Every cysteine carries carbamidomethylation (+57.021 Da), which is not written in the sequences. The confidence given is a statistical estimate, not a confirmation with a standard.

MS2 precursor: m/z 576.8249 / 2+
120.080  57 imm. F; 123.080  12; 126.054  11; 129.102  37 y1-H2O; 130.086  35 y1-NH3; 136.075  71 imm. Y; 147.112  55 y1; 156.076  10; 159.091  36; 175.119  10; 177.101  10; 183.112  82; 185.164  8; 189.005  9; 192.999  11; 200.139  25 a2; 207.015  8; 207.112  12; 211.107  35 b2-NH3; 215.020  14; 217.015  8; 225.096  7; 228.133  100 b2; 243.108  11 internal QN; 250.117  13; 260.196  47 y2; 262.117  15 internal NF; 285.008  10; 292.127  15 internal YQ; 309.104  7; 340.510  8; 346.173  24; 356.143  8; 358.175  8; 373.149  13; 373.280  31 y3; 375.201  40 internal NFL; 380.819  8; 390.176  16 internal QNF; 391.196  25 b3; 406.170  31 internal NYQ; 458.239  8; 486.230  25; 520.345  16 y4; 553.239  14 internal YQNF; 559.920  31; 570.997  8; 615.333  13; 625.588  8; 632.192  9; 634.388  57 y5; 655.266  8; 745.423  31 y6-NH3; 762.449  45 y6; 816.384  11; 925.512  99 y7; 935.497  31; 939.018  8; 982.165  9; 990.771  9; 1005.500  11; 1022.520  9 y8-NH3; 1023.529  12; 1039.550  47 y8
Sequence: LNYQNFLLK 0.99
Theoretical neutral mass: 1151.6339 Da
Mass error: +1.2 ppm
Share of listed intensity explained: 64%
Backbone bonds with an ion: 8 of 8
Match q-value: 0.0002
Organism: Saccharomyces cerevisiae
Measured neutral mass: 1151.635 Da
Order not shown by the fragments: none

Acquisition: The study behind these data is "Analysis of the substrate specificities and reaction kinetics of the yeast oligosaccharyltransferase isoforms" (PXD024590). Species: Saccharomyces cerevisiae. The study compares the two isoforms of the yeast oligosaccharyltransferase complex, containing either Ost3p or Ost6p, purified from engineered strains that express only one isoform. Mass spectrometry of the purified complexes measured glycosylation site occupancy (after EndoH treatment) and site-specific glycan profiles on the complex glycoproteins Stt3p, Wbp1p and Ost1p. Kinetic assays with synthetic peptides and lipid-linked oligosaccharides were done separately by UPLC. Immunopurified OST complexes (Ost4-1D4 tag) digested by FASP with trypsin; for site occupancy, peptides deglycosylated with EndoH; C18 ZipTip desalting; nanoLC C18 on Q Exactive, HCD data-dependent MS/MS (400–2000 m/z for occupancy, 800–2000 m/z for glycoprofiling). Experimental condition: strain: BY4742 derivative; material: purified oligosaccharyltransferase complex; genotype: OST3 complex only (ost6 deletion, OST3 overexpression, OST4-1D4 tag); extract: tryptic peptides, EndoH deglycosylated. The enzyme used for digestion was trypsin. Acquisition: HCD on Q Exactive.